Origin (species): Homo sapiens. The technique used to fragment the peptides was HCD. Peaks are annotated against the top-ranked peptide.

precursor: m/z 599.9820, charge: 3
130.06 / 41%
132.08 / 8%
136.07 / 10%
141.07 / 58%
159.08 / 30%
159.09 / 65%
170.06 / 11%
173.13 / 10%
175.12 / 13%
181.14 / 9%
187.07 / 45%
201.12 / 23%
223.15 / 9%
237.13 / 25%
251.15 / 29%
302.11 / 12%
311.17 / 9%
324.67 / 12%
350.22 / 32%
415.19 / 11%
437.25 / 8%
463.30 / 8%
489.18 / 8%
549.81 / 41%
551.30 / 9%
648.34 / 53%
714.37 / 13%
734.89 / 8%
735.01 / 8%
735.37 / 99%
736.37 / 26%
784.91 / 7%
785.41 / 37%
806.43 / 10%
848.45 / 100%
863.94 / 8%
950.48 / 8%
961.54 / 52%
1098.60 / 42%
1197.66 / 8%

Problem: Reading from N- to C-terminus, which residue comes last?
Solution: R, arginine.

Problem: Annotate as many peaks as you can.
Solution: 175.12 y1 +R; 437.25 y3 +VY; 551.30 y4 +N; 648.34 y5 +P; 324.67 y5²⁺; 735.37 y6 +S; 848.45 y7 +I; 961.54 y8 +L; 1098.60 y9 +H; 549.81 y9²⁺; 1197.66 y10 +V; 806.43 y13²⁺ +DWL; 863.94 y14²⁺ +D; 187.07 b2 +AD; 950.48 b8; 159.08 a2; 173.13 int(IS-CO); 201.12 int(IS); 223.15 int(HL-CO); 237.13 int(VH); 251.15 int(HL); 302.11 int(DW); 311.17 int(PNV); 350.22 int(LVH); 415.19 int(DWL); 463.30 int(LVHL); 136.07 immonium Y; 159.09 immonium W

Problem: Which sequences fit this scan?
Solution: ADDWLVHLISPNVYR (firm, 99%)